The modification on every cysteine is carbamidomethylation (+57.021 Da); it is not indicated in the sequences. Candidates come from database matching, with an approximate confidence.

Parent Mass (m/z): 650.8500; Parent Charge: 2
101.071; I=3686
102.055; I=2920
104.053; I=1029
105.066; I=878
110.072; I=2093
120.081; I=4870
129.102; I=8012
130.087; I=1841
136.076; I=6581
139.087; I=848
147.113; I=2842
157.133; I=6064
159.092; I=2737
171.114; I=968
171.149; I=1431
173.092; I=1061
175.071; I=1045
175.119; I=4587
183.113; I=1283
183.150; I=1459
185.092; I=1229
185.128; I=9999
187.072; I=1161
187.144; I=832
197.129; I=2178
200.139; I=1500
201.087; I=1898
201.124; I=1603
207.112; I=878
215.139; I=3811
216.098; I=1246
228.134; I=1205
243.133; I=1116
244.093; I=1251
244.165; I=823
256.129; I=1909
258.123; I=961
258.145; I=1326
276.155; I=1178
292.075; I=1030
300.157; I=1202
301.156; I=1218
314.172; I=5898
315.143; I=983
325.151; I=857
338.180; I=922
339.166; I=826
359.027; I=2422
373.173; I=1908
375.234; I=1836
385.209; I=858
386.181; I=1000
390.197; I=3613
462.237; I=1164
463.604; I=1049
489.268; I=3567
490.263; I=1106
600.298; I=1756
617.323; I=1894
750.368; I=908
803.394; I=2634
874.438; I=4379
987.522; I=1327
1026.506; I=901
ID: LAEIAWQVNEK (99%)
Mods: none
Molecular formula: C59H93N15O18
Theoretical neutral mass: 1299.6823 Da
Error: +2.4 ppm
Cleavages seen: 9 of 10
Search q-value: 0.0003
Neutral mass: 1299.685 Da
Ions assigned:
101.071; I=3686 = imm(Q)
102.055; I=2920 = imm(E)
104.053; I=1029 = unknown
105.066; I=878 = unknown
110.072; I=2093 = unknown
120.081; I=4870 = unknown
129.102; I=8012 = y1-H2O
130.087; I=1841 = y1-NH3
136.076; I=6581 = unknown
139.087; I=848 = unknown
147.113; I=2842 = y1
157.133; I=6064 = a2
159.092; I=2737 = imm(W)
171.114; I=968 = unknown
171.149; I=1431 = unknown
173.092; I=1061 = unknown
175.071; I=1045 = unknown
175.119; I=4587 = unknown
183.113; I=1283 = unknown
183.150; I=1459 = unknown
185.092; I=1229 = unknown
185.128; I=9999 = b2
187.072; I=1161 = unknown
187.144; I=832 = unknown
197.129; I=2178 = unknown
200.139; I=1500 = unknown
201.087; I=1898 = unknown
201.124; I=1603 = unknown
207.112; I=878 = unknown
215.139; I=3811 = unknown
216.098; I=1246 = unknown
228.134; I=1205 = unknown
243.133; I=1116 = unknown
244.093; I=1251 = unknown
244.165; I=823 = unknown
256.129; I=1909 = unknown
258.123; I=961 = unknown
258.145; I=1326 = y2-H2O
276.155; I=1178 = y2
292.075; I=1030 = unknown
300.157; I=1202 = y5-H2O^2+
301.156; I=1218 = unknown
314.172; I=5898 = b3
315.143; I=983 = unknown
325.151; I=857 = unknown
338.180; I=922 = unknown
339.166; I=826 = unknown
359.027; I=2422 = unknown
373.173; I=1908 = y3-NH3
375.234; I=1836 = unknown
385.209; I=858 = internal AEIA
386.181; I=1000 = internal AWQ
390.197; I=3613 = y3
462.237; I=1164 = unknown
463.604; I=1049 = unknown
489.268; I=3567 = y4
490.263; I=1106 = unknown
600.298; I=1756 = y5-NH3
617.323; I=1894 = y5
750.368; I=908 = unknown
803.394; I=2634 = y6
874.438; I=4379 = y7
987.522; I=1327 = y8
1026.506; I=901 = unknown

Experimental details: Proteins were proteolysed with trypsin. Fragmentation: HCD; instrument: Q Exactive.